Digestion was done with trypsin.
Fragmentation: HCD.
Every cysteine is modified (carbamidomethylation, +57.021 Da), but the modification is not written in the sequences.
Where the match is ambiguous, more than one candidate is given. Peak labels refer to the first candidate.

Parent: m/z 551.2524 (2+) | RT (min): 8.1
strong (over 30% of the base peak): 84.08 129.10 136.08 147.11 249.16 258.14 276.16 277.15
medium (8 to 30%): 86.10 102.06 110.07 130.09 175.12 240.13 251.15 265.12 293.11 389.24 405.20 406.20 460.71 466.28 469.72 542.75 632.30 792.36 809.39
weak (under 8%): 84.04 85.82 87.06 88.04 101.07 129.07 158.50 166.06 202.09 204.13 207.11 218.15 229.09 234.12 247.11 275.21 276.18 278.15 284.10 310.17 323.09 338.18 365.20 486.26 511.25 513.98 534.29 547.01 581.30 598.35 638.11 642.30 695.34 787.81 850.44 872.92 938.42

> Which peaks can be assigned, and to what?
y1 175.12, y2 338.18, y3 466.28, y4 581.30, y5 695.34, y6 809.39, y6++ 405.20, y7 938.42, y7++ 469.72, b2 293.11, y6-NH3 792.36, y7-H2O++ 460.71, a2 265.12, parent-NH3++ 542.75, immonium E-H2O 84.04, immonium K-NH3 84.08, immonium N 87.06, immonium D 88.04, immonium E 102.06, immonium Y 136.08

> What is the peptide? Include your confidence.
YENNDKYR
Chance of being right: 99%
Not ruled out: -

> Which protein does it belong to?
Nuclear speckle splicing regulatory protein 1 (NSRP1, Q9H0G5), residues 428 to 435.

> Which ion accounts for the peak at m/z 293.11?
The identity of the m/z 293.11 peak is b2: the first 2 residues (YE), charge 1+.